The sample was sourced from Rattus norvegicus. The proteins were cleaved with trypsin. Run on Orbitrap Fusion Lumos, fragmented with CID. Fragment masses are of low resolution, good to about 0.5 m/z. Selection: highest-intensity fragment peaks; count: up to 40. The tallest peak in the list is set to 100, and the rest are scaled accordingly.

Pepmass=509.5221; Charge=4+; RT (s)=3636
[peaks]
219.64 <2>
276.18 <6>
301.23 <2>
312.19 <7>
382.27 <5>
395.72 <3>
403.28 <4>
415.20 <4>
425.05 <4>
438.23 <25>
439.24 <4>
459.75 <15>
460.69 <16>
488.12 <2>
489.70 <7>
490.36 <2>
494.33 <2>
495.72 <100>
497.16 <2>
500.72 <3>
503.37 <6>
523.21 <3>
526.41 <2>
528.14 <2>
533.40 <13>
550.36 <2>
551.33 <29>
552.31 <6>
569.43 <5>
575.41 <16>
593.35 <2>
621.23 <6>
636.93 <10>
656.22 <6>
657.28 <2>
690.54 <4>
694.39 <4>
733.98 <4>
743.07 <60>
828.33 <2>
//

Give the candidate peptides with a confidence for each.
* (tmt)-AHLPDSK(tmt)GDQSEHR: 99%

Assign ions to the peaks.
276.18 [b3^2] | 301.23 [b1] | 312.19 [y2] | 382.27 [b5^2] | 438.23 [b2] | 439.24 [b2+i] | 460.69 [b9^3] | 495.72 [y11^3] | 528.14 [y4] | 533.40 [b3-H2O or y12^3] | 551.33 [b3] | 552.31 [b3+i] | 575.41 [b12^3] | 636.93 [y9^2] | 656.22 [y5] | 657.28 [y5+i] | 690.54 [b9^2] | 694.39 [y10^2] | 743.07 [y11^2] | 828.33 [y7]